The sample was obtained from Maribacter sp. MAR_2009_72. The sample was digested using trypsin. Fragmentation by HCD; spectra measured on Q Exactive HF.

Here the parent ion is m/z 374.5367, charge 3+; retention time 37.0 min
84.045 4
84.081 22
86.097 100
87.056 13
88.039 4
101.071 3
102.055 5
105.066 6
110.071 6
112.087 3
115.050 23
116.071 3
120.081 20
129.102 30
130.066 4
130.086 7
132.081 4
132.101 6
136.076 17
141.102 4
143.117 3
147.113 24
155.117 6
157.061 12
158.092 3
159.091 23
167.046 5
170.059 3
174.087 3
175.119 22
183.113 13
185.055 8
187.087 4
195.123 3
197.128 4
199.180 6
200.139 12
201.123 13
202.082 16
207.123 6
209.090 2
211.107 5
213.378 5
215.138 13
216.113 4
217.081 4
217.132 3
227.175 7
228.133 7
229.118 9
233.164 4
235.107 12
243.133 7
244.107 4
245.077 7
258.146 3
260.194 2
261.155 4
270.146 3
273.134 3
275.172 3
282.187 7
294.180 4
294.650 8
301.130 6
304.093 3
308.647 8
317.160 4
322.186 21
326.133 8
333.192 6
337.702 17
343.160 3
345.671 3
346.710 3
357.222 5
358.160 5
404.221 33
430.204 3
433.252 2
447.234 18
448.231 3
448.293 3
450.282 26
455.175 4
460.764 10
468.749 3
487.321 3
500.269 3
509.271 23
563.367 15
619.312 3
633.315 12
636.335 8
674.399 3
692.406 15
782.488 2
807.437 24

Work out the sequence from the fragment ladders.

Given a precursor m/z of 374.5367 and a charge of 3+, the neutral mass equals 1120.588 Da.

y ions read from the C-terminal end; the starting point is water plus a proton (19.018):
y1 175.119: +156.101 = R
y2 322.186: +147.067 = F
y3 450.282: +128.096 = K
y4 563.367: +113.085 = L/I
y5 692.406: +129.039 = E
y6 807.437: +115.031 = D
Remaining mass between the last y ion and MH+: 314.16 = a gap that could be K + W

The steps fix [314.16 Da]DELKFR, where a mass stands for residues that they leave open. L stands for leucine or isoleucine, which have the same mass.

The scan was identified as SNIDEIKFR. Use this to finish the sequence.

The gap of 314.16 is SNI, calculated 314.159.
The whole peptide comes to 1120.588 Da, against 1120.588 measured.

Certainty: firm, 99%
Ions assigned:
y1 +R	175.119
y2 +F	322.186
y3 +K	450.282
y4 +I	563.367
y4 2+	282.187
y5 +E	692.406
y5 2+	346.710
y6 +D	807.437
y6 2+	404.221
y7 2+ +I	460.764
b2 +SN	202.082
y1-NH3	158.092
y3-NH3	433.252
y3-NH3 2+	217.132
y5-H2O	674.399
y5-H2O 2+	337.702
y8-NH3 2+	509.271
b2-NH3	185.055
a2	174.087
NI-CO internal	200.139
ID-CO internal	201.123
EI-CO internal	215.138
DE-CO internal	217.081
NI internal	228.133
ID internal	229.118
EI internal	243.133
DE internal	245.077
NID internal	343.160
IDE internal	358.160
imm E-H2O	84.045
imm K-NH3	84.081
imm L/I	86.097
imm N	87.056
imm D	88.039
imm E	102.055
imm R-NH3	112.087
imm F	120.081